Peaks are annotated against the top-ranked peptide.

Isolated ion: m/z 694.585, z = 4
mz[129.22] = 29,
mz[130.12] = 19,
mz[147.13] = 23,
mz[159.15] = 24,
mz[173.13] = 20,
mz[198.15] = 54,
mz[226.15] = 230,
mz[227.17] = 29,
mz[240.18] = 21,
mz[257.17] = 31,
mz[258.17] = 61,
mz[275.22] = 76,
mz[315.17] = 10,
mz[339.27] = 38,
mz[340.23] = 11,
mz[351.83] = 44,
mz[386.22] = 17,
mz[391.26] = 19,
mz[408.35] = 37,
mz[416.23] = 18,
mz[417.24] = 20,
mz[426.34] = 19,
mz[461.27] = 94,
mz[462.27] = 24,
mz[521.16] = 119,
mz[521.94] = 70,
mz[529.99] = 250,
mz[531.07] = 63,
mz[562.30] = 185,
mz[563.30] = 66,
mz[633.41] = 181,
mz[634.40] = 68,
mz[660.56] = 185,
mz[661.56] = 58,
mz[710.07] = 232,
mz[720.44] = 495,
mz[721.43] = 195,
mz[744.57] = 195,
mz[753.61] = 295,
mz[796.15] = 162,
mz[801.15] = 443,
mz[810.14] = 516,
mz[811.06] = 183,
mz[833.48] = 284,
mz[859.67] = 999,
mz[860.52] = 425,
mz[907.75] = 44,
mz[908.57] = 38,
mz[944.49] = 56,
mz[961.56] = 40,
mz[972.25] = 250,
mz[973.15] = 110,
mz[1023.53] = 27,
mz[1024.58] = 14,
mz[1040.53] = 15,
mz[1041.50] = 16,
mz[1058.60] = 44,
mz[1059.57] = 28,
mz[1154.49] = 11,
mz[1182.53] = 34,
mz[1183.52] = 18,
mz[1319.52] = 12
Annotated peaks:
  147.13 y1
  275.22 y2
  461.27 y4
  562.30 y5
  633.41 y6
  720.44 y7
  833.48 y8
  961.56 y9
  1058.60 y10
  529.99 y10²⁺
  1182.53 b7
  660.56 b8²⁺
  710.07 b9²⁺
  753.61 b10²⁺
  810.14 b11²⁺
  859.67 b12²⁺
  972.25 b14²⁺
  257.17 y2-H2O
  944.49 y9-NH3
  744.57 b10-H2O²⁺
  801.15 b11-H2O²⁺
  462.27 y4 isotope
  563.30 y5 isotope
  634.40 y6 isotope
  721.43 y7 isotope
  1059.57 y10 isotope
  1183.52 b7 isotope
Matches: {"RENFC[Glutathione]NIHVSLVPQLSATGEQK": "75%"}
Measured neutral mass: 2774.311 Da

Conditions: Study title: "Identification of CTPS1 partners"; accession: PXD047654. The specimen is from Homo sapiens. Conditions of this sample: strain: HEK293T; material: cells; extract: GFP-Trap immunoprecipitate, on-bead tryptic digest. Digestion: trypsin. The peptide ions were fragmented by HCD; the mass spectrometer was Orbitrap Fusion. MS2 resolution: low (0.5 m/z tolerance).